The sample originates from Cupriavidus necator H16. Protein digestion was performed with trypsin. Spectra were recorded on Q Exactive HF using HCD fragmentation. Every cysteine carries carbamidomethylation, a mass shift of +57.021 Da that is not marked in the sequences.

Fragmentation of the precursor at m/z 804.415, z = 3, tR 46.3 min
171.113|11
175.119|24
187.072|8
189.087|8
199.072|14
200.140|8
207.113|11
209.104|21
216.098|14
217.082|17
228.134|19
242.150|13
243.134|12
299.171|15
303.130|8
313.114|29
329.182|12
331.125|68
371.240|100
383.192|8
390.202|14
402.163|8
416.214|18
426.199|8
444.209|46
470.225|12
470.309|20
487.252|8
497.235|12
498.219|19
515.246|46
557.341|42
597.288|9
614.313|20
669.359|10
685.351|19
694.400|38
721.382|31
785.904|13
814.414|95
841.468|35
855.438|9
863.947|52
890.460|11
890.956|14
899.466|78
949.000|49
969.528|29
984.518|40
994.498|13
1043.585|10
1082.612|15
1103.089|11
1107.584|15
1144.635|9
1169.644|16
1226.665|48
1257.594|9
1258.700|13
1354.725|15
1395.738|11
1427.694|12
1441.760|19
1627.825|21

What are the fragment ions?
175.119: y1 +R, 371.240: y3 +PV, 470.309: y4 +V, 557.341: y5 +S, 694.400: y6 +H, 841.468: y7 +F, 969.528: y8 +Q, 1082.612: y9 +L, 1169.644: y10 +S, 1226.665: y11 +G, 1354.725: y12 +Q, 1441.760: y13 +S, 721.382: y13^2, 785.904: y14^2 +E, 1627.825: y15 +G, 814.414: y15^2, 863.947: y16^2 +V, 899.466: y17^2 +A, 949.000: y18^2 +V, 984.518: y19^2 +A, 217.082: b2 +DT, 331.125: b3 +N, 444.209: b4 +L, 515.246: b5 +A, 614.313: b6 +V, 685.351: b7 +A, 669.359: y12-NH3^2, 855.438: y16-NH3^2, 890.460: y17-H2O^2, 890.956: y17-NH3^2, 199.072: b2-H2O, 313.114: b3-H2O, 426.199: b4-H2O, 497.235: b5-H2O, 498.219: b5-NH3, 597.288: b6-NH3, 189.087: a2, 303.130: a3, 416.214: a4, 487.252: a5, 171.113: int(AV), 187.072: int(GE), 200.140: int(NL-CO), 216.098: int(TN), 228.134: int(NL), 242.150: int(LQ), 299.171: int(NLA), 329.182: int(TNL), 402.163: int(GESQ)

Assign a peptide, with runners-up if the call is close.
DTNLAVAVGESQGSLQFHSVPVR 0.99

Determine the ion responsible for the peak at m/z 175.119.
The ion at m/z 175.119 is y1, corresponding to the last residue (R), charge 1+.

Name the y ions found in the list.
y1, y3, y4, y5, y6, y7, y8, y9, y10, y11, y12, y13, y14, y15, y16, y17, y18 and y19.

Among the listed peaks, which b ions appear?
b2, b3, b4, b5, b6 and b7.

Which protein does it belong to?
FkbM family methyltransferase (E6A55_14800, A0AAE5ZFH3), residues 71 to 93 (not unique: other genes encoding it, 1).